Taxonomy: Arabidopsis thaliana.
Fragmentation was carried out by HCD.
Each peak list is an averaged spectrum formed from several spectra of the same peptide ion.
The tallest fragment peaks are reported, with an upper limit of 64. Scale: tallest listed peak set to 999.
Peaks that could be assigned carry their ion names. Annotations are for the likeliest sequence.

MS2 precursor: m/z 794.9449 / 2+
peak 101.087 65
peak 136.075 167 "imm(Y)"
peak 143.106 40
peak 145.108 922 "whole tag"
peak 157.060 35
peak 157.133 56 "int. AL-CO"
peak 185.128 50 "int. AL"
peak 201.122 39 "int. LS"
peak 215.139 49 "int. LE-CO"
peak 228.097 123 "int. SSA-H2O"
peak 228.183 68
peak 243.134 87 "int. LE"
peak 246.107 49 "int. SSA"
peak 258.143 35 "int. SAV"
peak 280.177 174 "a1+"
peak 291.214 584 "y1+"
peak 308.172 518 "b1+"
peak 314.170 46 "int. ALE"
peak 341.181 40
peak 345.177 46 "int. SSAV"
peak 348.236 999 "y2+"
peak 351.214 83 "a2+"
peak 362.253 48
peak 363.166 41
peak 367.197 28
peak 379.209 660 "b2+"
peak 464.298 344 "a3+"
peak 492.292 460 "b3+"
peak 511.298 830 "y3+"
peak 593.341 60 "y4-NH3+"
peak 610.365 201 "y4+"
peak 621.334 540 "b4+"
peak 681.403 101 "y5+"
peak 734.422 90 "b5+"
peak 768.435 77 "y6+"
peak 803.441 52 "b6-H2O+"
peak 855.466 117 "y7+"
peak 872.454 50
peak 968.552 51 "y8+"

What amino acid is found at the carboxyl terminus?
The residue is lysine (K).

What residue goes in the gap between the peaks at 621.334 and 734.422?
The difference is 113.088, which corresponds to leucine or isoleucine (L/I), residue mass 113.084.

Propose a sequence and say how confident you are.
(+144.10)-YALELSSAVYGK(+144.10) 99%

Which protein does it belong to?
Lipoxygenase 2, chloroplastic (LOX2, P38418), residues 617 to 628.

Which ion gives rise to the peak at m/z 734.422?
For m/z 734.422, the assignment is b5+: the first 5 residues (YALEL), charge 1+.

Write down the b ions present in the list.
b1, b2, b3, b4 and b5.

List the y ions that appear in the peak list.
y1, y2, y3, y4, y5, y6, y7 and y8.